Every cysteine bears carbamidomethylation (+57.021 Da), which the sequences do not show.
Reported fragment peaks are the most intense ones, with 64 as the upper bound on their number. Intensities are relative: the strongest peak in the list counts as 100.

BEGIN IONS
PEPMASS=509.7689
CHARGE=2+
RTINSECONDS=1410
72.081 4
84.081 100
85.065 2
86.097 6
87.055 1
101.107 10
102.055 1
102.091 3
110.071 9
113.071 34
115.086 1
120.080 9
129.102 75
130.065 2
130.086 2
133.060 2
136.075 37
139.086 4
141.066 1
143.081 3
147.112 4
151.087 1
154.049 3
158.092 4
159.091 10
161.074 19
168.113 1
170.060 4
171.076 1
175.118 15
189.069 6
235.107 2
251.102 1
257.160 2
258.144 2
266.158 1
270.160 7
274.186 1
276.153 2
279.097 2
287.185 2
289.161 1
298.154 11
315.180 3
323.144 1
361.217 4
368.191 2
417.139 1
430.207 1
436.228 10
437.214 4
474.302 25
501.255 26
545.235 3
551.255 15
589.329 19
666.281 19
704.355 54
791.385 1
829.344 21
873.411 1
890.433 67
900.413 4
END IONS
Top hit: KWDDLSVR
Confidence: confident, 99%
Could also be: none close
Mods: none
Formula: C45H71N13O14
Error: -1.1 ppm
Matched intensity: 53%
Bond coverage: 7 of 7
Measured neutral mass: 1017.523 Da
Order not shown by the fragments: none
Peak annotations: 84.081 = imm K-NH3, 890.433 = y7, 704.355 = y6, 501.255 = p-NH3(2+), 474.302 = y4, 589.329 = y5, 175.118 = y1, 298.154 = b2-NH3, 159.091 = imm W, 101.107 = a1, 86.097 = imm L/I, 361.217 = y3, 72.081 = imm V, 158.092 = y1-NH3, 315.180 = b2, 545.235 = b4, 287.185 = a2, 257.160 = y2-NH3, 417.139 = WDD internal, 430.207 = b3, 873.411 = y7-NH3, 274.186 = y2

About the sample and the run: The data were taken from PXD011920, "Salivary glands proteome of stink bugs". Experimental condition: material: salivary glands (mature females); extract: soluble protein, trypsin digest. The proteins had been digested by trypsin. The instrument was Q Exactive Plus.